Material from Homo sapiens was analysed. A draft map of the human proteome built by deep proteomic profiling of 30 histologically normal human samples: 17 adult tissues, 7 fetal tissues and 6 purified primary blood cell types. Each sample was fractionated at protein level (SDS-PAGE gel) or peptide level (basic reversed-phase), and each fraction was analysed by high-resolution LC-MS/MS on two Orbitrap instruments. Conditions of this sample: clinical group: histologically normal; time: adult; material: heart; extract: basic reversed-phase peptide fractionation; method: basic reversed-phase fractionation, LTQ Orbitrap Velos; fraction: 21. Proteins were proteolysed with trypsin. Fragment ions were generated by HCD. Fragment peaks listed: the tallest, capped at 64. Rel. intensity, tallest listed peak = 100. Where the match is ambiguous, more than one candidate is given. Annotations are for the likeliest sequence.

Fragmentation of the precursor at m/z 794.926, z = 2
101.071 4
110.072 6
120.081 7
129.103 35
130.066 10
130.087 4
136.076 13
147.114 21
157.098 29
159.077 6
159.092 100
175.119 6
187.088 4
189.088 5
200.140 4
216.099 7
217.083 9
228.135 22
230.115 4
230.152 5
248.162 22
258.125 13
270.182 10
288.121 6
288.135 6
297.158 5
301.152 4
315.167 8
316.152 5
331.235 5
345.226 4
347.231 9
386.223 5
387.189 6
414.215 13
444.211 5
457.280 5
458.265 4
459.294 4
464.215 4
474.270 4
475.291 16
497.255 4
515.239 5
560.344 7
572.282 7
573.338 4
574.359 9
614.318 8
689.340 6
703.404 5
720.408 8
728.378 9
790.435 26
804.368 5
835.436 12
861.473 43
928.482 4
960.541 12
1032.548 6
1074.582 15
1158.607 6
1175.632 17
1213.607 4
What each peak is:
ion	m/z
Imm-Q	101.071
a1	129.103
y1-NH3	130.087
y1	147.114
b1	157.098
int AS	159.077
Imm-W	159.092
int SE-CO	189.088
a2	200.140
int TN	216.099
int SE	217.083
b2	228.135
y2-H2O	230.152
y2	248.162
int AW	258.125
int ASE	288.121
int WT	288.135
int TNV-H2O	297.158
int TNV	315.167
int SEV	316.152
y3	347.231
a3	386.223
int VASE	387.189
b3	414.215
int SEVQ	444.211
y4-H2O	457.280
y4-NH3	458.265
y4	475.291
b4-H2O	497.255
y5	574.359
y6	703.404
b6	728.378
y7	790.435
y8	861.473
y9	960.541
y10	1074.582
y11-NH3	1158.607
y11	1175.632
Hits:
- (carb)-LAWTNVASEVQVTK (prob. 0.99)
Modifications: carbamylation on the N-terminus; Elemental formula: C70H113N19O23; From protein: Titin (TTN, Q8WZ42); Protein positions: 22527-22540; Species: Homo sapiens